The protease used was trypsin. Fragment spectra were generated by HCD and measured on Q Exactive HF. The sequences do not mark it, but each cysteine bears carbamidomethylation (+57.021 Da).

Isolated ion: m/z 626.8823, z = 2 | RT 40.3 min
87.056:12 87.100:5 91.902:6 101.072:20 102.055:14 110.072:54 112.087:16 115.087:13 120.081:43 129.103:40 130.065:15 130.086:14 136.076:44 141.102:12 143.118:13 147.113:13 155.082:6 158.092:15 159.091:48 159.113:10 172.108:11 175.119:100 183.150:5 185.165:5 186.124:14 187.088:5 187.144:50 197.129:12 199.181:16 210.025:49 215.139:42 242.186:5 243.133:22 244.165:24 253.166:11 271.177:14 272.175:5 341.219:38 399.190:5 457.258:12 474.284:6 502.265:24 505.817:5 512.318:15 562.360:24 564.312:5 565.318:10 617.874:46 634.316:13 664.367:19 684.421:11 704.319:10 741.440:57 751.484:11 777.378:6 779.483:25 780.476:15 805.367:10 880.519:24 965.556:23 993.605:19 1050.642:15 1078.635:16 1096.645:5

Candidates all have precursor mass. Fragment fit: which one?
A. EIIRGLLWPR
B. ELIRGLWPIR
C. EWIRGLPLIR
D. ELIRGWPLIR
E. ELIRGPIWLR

Choose E, ELIRGPIWLR.

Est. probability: 99%
Assigned peaks:
175.119 → y1
741.440 → y6
159.091 → Imm-W
617.874 → parent-H2O^2+
215.139 → a2
779.483 → b7
880.519 → y7-NH3
562.360 → y9^2+
965.556 → b8
243.133 → b2
993.605 → y8-NH3
112.087 → Imm-R-NH3
1078.635 → b9
1050.642 → a9
158.092 → y1-NH3
512.318 → b4
271.177 → y2-NH3
102.055 → a1
457.258 → y3-NH3
751.484 → a7
684.421 → y5
474.284 → y3
155.082 → GP internal
505.817 → y8^2+